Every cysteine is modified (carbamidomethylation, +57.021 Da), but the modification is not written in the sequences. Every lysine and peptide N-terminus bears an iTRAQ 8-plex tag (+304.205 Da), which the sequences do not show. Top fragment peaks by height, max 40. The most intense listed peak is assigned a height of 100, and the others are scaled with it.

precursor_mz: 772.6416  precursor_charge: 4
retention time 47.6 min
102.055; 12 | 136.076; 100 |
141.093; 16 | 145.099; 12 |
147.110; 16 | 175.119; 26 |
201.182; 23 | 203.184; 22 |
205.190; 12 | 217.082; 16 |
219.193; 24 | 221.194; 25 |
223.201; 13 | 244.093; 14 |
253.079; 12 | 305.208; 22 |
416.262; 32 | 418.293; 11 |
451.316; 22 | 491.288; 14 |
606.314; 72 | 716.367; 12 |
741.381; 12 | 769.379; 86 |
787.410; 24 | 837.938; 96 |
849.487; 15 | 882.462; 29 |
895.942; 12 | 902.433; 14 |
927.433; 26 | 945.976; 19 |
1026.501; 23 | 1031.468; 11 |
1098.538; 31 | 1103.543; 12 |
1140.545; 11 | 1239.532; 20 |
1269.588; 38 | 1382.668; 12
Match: WDYITDVTDPNKEDAANDAAVR
P(correct): 99%
Close rivals: none close
Mods: only the fixed ones; Elemental formula: C120[13C]14H207N35[15N]2O46; Theoretical neutral mass: 3086.5406 Da; Error: -1.1 ppm; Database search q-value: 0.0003; Protein: Angiotensin-converting enzyme (C7M84_002895, A0A3R7PPB7); Protein positions: 20-41; Order not fixed by the main ion series: T5-D6, T8-D9, P10-K12, A16-D18, A19-V21
Annotated peaks: imm. Y at 136.076; y13^2+ at 837.938; b3 at 769.379; b2 at 606.314; y4 at 416.262; b6 at 1098.538; b4 at 882.462; y1 at 175.119; y8 at 787.410; y15^2+ at 945.976; internal TD at 217.082; b1 at 491.288; y9 at 902.433; y18^2+ at 1103.543; imm. E at 102.055; y7 at 716.367; a3 at 741.381; y10 at 1031.468

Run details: In terms of species, the sample is from Penaeus vannamei. Experimental condition: material: hepatopancreas; treatment: white spot syndrome virus infection; time: 12 h post infection. Proteins were proteolysed with trypsin. The measurements were made on Q Exactive HF.